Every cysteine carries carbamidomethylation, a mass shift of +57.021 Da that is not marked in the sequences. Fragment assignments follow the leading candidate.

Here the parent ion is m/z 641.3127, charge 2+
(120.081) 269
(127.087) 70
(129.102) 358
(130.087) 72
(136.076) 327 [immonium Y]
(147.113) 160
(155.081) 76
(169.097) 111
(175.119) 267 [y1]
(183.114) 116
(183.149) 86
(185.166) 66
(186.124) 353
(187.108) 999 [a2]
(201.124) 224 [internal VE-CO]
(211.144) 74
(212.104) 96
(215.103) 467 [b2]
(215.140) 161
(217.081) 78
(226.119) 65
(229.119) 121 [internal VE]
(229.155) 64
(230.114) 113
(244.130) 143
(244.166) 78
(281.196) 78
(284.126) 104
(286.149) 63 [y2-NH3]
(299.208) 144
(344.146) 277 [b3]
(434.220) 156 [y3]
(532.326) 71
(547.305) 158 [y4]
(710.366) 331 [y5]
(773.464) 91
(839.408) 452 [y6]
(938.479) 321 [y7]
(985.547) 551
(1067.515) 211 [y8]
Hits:
1) DVEVEYLMQR	0.99
Modified residues: none
Elemental formula: C55H88N14O19S
Theoretical neutral mass: 1280.6071 Da
Error: +2.9 ppm
Matched intensity: 55%
Cleavages seen: 7 of 9
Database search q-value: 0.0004
Precursor neutral mass: 1280.611 Da
Residues whose order the peaks leave open: D1-V2, M8-Q9

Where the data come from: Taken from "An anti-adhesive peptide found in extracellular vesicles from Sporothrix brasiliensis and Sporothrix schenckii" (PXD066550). This sample is of Sporothrix sp. origin. The peptides result from digestion with trypsin. Instrument: Orbitrap Exploris 480 (fragmentation by HCD).